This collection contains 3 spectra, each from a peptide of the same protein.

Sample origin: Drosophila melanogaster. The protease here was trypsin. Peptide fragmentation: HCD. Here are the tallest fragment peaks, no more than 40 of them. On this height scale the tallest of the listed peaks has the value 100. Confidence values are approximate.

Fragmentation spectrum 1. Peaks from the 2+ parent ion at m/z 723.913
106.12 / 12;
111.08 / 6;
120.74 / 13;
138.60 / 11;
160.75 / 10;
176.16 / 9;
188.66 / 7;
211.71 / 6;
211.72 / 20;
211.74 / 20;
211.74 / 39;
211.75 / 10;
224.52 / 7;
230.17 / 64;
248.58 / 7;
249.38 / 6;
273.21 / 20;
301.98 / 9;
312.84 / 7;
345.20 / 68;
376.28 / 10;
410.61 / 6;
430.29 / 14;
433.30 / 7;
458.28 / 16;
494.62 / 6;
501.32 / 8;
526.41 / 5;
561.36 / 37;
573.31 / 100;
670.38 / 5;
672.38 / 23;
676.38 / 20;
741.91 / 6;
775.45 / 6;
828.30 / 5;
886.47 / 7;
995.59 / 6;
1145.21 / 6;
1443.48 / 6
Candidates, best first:
1. (+229.16)-DIDVVN(+0.98)GAGK(+229.16) (secure, 99%)
Identified fragments:
m/z 230.17: intact tag
m/z 345.20: b1
m/z 376.28: y1
m/z 430.29: a2
m/z 433.30: y2
m/z 458.28: b2
m/z 561.36: y4
m/z 573.31: b3
m/z 672.38: b4
m/z 676.38: y5
m/z 775.45: y6
m/z 886.47: b6

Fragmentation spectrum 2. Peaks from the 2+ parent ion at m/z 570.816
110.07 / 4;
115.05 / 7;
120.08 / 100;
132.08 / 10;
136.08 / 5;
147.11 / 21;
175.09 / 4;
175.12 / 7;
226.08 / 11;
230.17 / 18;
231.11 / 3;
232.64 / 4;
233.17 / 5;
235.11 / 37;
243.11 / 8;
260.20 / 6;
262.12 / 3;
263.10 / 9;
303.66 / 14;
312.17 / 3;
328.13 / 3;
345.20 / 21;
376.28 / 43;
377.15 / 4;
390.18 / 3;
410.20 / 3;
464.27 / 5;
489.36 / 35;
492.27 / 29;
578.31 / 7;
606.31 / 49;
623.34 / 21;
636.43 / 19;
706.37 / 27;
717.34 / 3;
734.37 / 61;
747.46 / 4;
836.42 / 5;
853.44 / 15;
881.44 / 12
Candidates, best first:
1. DFNQFIK(+229.16) (probable, 95%)
Identified fragments:
m/z 120.08: imm F
m/z 230.17: intact tag
m/z 235.11: a2
m/z 263.10: b2
m/z 376.28: y1
m/z 377.15: b3
m/z 390.18: internal-FNQ
m/z 489.36: y2
m/z 636.43: y3
m/z 747.46: y4-NH3

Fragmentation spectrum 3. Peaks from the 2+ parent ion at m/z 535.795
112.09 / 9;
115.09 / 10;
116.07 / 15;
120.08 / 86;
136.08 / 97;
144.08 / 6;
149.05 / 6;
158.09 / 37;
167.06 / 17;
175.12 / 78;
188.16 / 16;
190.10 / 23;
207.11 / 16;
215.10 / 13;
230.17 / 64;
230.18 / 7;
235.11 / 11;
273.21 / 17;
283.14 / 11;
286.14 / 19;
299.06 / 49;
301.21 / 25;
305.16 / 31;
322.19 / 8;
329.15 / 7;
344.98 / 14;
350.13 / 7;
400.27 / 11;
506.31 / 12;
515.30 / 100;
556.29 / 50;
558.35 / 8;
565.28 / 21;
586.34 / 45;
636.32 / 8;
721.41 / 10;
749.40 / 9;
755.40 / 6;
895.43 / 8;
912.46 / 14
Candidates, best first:
1. (+229.16)-AVDAYFR (secure, 99%)
Identified fragments:
m/z 112.09: imm R-NH3
m/z 120.08: imm F
m/z 136.08: imm Y
m/z 158.09: y1-NH3
m/z 175.12: y1
m/z 207.11: internal-AY-CO
m/z 215.10: internal-VD
m/z 230.17: intact tag
m/z 235.11: internal-AY
m/z 273.21: a1
m/z 286.14: internal-VDA
m/z 301.21: b1
m/z 305.16: y2-NH3
m/z 322.19: y2
m/z 350.13: internal-DAY
m/z 400.27: b2
m/z 515.30: b3
m/z 556.29: y4
m/z 558.35: a4
m/z 586.34: b4
m/z 721.41: a5
m/z 749.40: b5

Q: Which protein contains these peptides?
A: Chromatin-remodeling complex ATPase chain Iswi (Iswi, Q24368).

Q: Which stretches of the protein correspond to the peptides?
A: DIDVVNGAGK (379-388), AVDAYFR (697-703), DFNQFIK (804-810).

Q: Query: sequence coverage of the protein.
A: The sequence coverage is 24 of 1027 residues, equal to 2%.